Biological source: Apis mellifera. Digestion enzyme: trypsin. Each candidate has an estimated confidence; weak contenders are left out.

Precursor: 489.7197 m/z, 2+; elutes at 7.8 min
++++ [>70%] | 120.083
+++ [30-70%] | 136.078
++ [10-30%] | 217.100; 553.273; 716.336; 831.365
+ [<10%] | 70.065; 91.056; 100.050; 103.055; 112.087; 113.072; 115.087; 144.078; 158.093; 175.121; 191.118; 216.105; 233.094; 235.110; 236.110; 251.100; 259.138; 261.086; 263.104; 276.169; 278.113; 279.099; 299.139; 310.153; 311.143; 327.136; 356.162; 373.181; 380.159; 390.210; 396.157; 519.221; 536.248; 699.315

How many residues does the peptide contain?
Residues: 7.

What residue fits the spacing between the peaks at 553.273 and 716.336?
A gap of 163.063 fits tyrosine (Y), residue mass 163.063.

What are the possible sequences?
FDYYNTR
Posterior probability: 99%

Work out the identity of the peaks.
112.087 imm. R-NH3, 120.083 imm. F, 136.078 imm. Y, 158.093 y1-NH3, 175.121 y1, 235.110 a2, 236.110 a2 iso1, 251.100 internal DY-CO, 259.138 y2-NH3, 263.104 b2, 276.169 y2, 278.113 internal YN, 279.099 internal DY, 299.139 internal YY-CO, 327.136 internal YY, 373.181 y3-NH3, 390.210 y3, 536.248 y4-NH3, 553.273 y4, 699.315 y5-NH3, 716.336 y5, 831.365 y6

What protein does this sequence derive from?
Multiple inositol polyphosphate phosphatase 1 (100578307, A0A7M7G9X0), residues 216 to 222.

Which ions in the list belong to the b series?
b2.

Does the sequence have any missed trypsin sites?
Count: 0.